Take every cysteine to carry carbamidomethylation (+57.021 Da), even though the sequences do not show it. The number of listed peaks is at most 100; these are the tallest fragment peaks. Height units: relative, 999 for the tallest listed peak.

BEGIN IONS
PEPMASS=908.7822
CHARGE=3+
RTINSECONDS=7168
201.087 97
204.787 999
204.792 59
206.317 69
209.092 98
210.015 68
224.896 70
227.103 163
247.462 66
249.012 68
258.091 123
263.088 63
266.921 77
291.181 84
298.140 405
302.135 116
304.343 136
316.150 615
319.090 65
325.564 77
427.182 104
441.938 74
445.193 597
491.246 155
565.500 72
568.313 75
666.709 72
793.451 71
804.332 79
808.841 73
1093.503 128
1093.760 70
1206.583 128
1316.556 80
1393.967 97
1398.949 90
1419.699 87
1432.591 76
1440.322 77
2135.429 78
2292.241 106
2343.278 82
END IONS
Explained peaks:
| m/z | ion |
|---|---|
| 491.246 | y4 |
| 1093.503 | y10 |
| 1206.583 | y11 +L |
| 316.150 | b3 +[Acetyl]-TTA |
| 445.193 | b4 +E |
| 1419.699 | b12 |
| 227.103 | b2-H2O |
| 298.140 | b3-H2O |
| 427.182 | b4-H2O |
| 302.135 | internal TAE |
Peptide call: [Acetyl]-TTAELPCYTLINVLSDSEALSEQK, probability 0.90
Calculated mass: 2723.3211 Da
Share of listed intensity explained: 42%
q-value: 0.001
Observed mass: 2723.325 Da

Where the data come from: Enzyme: trypsin. These spectra were measured on Q Exactive.